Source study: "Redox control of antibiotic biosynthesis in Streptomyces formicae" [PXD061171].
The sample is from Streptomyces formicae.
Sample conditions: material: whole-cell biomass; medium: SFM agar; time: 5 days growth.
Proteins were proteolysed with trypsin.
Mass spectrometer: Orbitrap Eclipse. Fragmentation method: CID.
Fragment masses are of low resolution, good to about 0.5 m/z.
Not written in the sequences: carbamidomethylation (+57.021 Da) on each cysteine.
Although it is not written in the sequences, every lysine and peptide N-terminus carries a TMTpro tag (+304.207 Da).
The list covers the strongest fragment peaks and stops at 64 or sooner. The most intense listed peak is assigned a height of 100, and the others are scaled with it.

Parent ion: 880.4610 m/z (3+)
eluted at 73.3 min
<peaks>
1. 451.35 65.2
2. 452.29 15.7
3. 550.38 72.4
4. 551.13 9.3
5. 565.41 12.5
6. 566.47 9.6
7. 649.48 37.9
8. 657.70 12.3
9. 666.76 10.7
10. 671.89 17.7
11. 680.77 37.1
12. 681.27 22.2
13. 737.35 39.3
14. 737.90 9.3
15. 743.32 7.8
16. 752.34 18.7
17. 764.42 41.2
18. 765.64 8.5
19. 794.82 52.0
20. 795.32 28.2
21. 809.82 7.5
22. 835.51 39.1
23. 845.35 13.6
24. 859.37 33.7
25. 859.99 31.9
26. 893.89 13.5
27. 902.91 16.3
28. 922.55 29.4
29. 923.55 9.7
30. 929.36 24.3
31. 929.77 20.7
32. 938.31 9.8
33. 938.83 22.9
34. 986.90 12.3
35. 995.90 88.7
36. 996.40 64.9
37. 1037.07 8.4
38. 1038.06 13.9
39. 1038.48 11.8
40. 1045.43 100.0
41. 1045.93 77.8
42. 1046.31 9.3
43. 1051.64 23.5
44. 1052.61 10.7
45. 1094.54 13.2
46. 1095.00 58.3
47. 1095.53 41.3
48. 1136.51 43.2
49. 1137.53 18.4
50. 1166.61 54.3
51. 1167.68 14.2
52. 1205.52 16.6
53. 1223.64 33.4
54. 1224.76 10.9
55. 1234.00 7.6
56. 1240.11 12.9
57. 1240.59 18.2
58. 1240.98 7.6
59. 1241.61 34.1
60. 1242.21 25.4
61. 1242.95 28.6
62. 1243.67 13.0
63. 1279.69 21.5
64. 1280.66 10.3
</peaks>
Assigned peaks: 451.35 y1+ +K | 550.38 y2+ +V | 649.48 y3+ +V | 764.42 y4+ +D | 835.51 y5+ +A | 922.55 y6+ +S | 1051.64 y7+ +E | 1166.61 y8+ +D | 1279.69 y9+ +L | 752.34 y11++ +SH | 809.82 y12++ +D | 1038.06 y16++ | 1094.54 y17++ +L | 565.41 b2+ +FL | 1136.51 b7+ | 1223.64 b8+ +S | 680.77 b9++ +H | 737.35 b10++ +L | 794.82 b11++ +D | 859.37 b12++ +E | 902.91 b13++ +S | 938.31 b14++ +A | 995.90 b15++ +D | 1045.43 b16++ +V | 1095.53 b17++ +V | 743.32 y11-H2O++ | 1205.52 b8-H2O+ | 671.89 b9-H2O++ | 893.89 b13-H2O++ | 986.90 b15-H2O++ | 923.55 y6+ M+1 | 1052.61 y7+ M+1 | 1137.53 b7+ M+1 | 1167.68 y8+ M+1 | 1224.76 b8+ M+1 | 1280.66 y9+ M+1
Ranked matches:
1. FLPETEDSHLDESADVVK	0.99
Modifications: only the fixed ones
Formula: C104[13C]14H185N23[15N]4O40
Matched intensity: 64%
Backbone bonds with an ion: 14 of 17
From protein: Fumarate hydratase class I (KY5_5170c, A0A291QF56)
Taxon: Streptomyces formicae